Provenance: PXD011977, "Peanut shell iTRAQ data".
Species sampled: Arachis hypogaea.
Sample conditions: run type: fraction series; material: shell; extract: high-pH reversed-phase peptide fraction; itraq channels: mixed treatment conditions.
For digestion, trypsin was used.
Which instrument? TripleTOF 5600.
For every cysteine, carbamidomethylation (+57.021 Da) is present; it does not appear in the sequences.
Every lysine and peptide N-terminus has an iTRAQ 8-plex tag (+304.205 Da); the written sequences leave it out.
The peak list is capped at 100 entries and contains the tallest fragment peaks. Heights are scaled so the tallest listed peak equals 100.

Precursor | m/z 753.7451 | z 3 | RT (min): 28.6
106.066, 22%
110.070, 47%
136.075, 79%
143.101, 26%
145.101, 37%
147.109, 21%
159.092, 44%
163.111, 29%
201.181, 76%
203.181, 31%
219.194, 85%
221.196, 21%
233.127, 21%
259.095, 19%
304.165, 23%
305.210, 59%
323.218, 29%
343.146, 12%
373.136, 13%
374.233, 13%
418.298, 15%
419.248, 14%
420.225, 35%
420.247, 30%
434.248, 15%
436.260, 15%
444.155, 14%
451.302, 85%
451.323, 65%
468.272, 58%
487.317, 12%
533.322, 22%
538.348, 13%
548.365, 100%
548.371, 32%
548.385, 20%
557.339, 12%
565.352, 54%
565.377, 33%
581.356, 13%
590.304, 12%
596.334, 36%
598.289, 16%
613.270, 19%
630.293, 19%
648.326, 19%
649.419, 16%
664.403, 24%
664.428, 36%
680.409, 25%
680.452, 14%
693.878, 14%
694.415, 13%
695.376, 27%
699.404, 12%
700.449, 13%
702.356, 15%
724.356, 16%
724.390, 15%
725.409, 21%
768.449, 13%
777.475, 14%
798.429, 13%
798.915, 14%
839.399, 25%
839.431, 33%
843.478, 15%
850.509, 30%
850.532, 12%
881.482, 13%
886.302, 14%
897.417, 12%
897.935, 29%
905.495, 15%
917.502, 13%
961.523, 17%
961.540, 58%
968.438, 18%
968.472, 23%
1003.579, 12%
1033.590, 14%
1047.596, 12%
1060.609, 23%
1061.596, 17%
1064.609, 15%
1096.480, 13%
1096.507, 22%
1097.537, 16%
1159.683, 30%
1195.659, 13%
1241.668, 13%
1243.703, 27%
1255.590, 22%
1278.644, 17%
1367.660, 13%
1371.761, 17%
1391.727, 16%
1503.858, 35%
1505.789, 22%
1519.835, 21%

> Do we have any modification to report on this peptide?
None.

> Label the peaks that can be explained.
* 451.323 = y_1 +K
* 565.352 = y_2 +N
* 664.428 = y_3 +V
* 850.509 = y_4 +W
* 468.272 = b_1 +Y
* 596.334 = b_2 +Q
* 724.390 = b_3 +Q
* 839.431 = b_4 +D
* 968.472 = b_5 +E
* 1096.507 = b_6 +Q
* 1047.596 = y_6-NH3
* 1278.644 = b_8-H2O
* 1391.727 = b_9-H2O
* 373.136 = internal QDE
* 136.075 = imm Y
* 159.092 = imm W
* 305.210 = cleaved tag

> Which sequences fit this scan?
YQQDEQVTLWVNK
ID confidence: almost certain, 99%

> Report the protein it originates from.
Transmembrane 9 superfamily member (Ahy_A03g010695, A0A445DN75), residues 53 to 65 (not unique: other genes encoding it, 1).

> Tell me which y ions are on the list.
y1, y2, y3 and y4.

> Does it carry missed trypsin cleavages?
Missed sites: 0.